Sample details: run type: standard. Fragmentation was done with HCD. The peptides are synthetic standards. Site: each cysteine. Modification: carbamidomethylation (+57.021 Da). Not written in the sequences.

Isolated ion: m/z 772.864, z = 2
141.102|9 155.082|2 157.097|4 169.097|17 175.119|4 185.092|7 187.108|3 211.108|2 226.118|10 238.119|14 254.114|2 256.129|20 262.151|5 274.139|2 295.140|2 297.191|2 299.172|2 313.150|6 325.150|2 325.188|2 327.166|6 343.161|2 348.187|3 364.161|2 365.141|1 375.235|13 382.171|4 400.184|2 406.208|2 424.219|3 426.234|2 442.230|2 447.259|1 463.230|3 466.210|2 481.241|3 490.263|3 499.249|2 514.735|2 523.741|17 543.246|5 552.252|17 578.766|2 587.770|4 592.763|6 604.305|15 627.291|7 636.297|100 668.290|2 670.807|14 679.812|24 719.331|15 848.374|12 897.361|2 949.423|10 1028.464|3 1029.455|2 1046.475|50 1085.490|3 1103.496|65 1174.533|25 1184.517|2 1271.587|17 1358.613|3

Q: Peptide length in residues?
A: Its length is 15 residues.

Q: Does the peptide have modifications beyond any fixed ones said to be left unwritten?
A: No, there is none to report.

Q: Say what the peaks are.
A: 175.119 = y1 +R, 262.151 = y2 +S, 375.235 = y3 +L, 490.263 = y4 +D, 604.305 = y5 +N, 719.331 = y6 +D, 848.374 = y7 +E, 949.423 = y8 +T, 1046.475 = y9 +P, 523.741 = y9(2+), 1103.496 = y10 +G, 552.252 = y10(2+), 1174.533 = y11 +A, 587.770 = y11(2+), 1271.587 = y12 +P, 636.297 = y12(2+), 1358.613 = y13 +S, 679.812 = y13(2+), 187.108 = b2 +VS, 274.139 = b3 +S, 442.230 = b5 +PA, 499.249 = b6 +G, 466.210 = y8-H2O(2+), 1028.464 = y9-H2O, 1029.455 = y9-NH3, 514.735 = y9-H2O(2+), 1085.490 = y10-H2O, 543.246 = y10-H2O(2+), 578.766 = y11-H2O(2+), 627.291 = y12-H2O(2+), 670.807 = y13-H2O(2+), 169.097 = b2-H2O, 256.129 = b3-H2O, 424.219 = b5-H2O, 481.241 = b6-H2O, 155.082 = int GP, 157.097 = int SP-CO, 185.092 = int SP, 226.118 = int PAG, 313.150 = int SPAG, 327.166 = int AGPT, 343.161 = int NDL

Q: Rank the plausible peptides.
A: VSSPAGPTEDNDLSR
How sure: almost certain

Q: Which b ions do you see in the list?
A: b2, b3, b5 and b6.

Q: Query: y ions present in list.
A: y1, y2, y3, y4, y5, y6, y7, y8, y9, y10, y11, y12 and y13.